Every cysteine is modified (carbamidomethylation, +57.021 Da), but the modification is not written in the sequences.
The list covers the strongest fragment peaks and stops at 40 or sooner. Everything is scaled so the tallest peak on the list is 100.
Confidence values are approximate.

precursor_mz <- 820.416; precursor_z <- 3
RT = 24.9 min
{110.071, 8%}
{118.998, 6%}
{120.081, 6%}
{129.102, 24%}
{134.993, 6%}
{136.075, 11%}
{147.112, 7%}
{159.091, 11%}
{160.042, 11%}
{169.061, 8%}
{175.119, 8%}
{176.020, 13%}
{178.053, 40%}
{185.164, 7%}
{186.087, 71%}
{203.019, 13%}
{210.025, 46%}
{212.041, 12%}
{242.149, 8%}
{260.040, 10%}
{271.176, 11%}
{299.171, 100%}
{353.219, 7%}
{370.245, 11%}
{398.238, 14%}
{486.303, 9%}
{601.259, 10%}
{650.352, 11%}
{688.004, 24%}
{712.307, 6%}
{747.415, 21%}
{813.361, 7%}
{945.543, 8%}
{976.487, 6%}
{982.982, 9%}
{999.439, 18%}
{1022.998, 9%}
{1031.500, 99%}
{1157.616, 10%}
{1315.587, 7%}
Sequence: ANLVPPYQDSVGNKNDGGFPLTR (prob. 90%)
Modifications: none; Molecular formula: C108H167N31O35; Intensity explained: 56%; Bonds covered: 8 of 22; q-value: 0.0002; Protein's organism: Mus musculus; Precursor neutral mass: 2458.226 Da; Order not fixed by the main ion series: A1-N2, P6-K14, N15-D16, G17-F19, P20-T22
Peak identities: 175.119 -> y1 | 486.303 -> y4 | 747.415 -> y7 | 976.487 -> y9 | 982.982 -> y18^2+ | 1031.500 -> y19^2+ | 186.087 -> b2 | 299.171 -> b3 | 398.238 -> b4 | 1022.998 -> y19-NH3^2+ | 169.061 -> b2-NH3 | 271.176 -> a3 | 370.245 -> a4 | 601.259 -> internal PPYQD | 120.081 -> immonium F | 136.075 -> immonium Y

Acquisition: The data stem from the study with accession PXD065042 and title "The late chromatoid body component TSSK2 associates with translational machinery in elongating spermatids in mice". The sample comes from Mus musculus. The peptides result from digestion with trypsin. Spectra were acquired by HCD fragmentation; the instrument was Q Exactive HF.